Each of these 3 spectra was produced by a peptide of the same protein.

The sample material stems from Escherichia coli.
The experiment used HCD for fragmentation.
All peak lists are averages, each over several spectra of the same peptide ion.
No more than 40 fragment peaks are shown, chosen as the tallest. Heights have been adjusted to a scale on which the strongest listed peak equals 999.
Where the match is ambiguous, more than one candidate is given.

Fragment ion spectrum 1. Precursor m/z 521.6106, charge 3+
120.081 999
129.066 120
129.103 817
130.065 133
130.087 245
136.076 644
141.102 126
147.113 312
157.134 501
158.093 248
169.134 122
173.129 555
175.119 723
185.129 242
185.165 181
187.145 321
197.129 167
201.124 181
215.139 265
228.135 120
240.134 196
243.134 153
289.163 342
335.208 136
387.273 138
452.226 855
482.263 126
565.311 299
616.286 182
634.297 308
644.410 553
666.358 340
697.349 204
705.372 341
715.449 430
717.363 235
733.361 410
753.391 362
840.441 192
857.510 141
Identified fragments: y1 175.12, y3 289.16, y4 452.23, y5 565.31, y6 666.36, y7 753.39, b2 240.13, b4 482.26, b6 697.35, y1-NH3 158.09, b3-H2O 335.21, immonium Y 136.08
Proposed peptides: {"Q[-17.0265]KLESQISTLYGGR": "99%"}

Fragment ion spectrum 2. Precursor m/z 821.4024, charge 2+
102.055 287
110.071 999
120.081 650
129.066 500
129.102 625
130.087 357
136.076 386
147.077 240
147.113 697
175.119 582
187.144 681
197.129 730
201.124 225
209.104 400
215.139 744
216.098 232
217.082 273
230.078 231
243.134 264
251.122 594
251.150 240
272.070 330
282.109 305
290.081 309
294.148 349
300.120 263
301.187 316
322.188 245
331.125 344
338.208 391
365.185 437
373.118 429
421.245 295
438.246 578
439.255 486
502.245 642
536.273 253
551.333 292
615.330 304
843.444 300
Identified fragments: y1 147.11, y2 294.15, y3 365.19, y4 502.25, y5 615.33, y7 843.44, b3 338.21, b4 439.26, y1-H2O 129.10, y1-NH3 130.09, y3-CH4SO 301.19, y4-CH4SO 438.25, y5-CH4SO 551.33, b4-H2O 421.25, b5-H2O 536.27, a2 197.13, internal-LHA 322.19, internal-TDN 331.13, immonium H 110.07
Proposed peptides: {"Q[-17.0265]LLTDNMDILHAM[+15.9949]K": "99%"}

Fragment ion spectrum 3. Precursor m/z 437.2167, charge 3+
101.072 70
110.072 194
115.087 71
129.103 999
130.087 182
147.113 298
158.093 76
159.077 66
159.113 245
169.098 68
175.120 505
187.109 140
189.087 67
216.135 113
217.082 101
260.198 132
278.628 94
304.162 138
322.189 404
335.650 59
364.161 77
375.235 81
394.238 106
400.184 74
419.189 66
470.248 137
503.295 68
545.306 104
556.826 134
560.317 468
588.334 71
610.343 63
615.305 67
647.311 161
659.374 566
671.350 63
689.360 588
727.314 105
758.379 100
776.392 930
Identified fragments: y1 175.12, y2 304.16, y3 419.19, y4^2+ 278.63, y6^2+ 335.65, y7 727.31, y7^2+ 364.16, b5 470.25, y1-NH3 158.09, a1 101.07, immonium H 110.07
Proposed peptides: {"QRGAGLGGGHDER": "99%"}

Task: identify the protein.
ATP-dependent zinc metalloprotease FtsH (ftsH, P0AAI3).

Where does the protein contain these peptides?
QRGAGLGGGHDER (259-271), QKLESQISTLYGGR (460-473), QLLTDNMDILHAMK (562-575).

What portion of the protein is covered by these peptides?
6% coverage, from 41 of 644 residues.